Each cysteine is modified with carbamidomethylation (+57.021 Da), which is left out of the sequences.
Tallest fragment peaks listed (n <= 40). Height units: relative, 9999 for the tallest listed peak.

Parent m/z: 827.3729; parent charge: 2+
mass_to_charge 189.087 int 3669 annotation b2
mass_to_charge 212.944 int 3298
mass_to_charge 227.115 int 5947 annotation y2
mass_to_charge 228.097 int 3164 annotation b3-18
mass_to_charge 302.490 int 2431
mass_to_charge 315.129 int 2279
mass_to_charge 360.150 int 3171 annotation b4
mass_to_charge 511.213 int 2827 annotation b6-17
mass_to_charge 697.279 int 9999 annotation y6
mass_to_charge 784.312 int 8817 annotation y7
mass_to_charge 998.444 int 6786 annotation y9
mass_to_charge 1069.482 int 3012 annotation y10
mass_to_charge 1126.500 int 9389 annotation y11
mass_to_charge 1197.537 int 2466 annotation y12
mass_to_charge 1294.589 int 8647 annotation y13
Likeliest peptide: STGNPAGATISPDEEHA
Estimated confidence: high
Alternatives: none found
Calculated mass: 1652.7278 Da | Explained intensity: 89% | Bond coverage: 9 of 16

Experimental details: The specimen is from Microbacterium sp. Conditions of this sample: strain: HG3. Digestion of the proteins employed trypsin. Instrument | Q Exactive HF.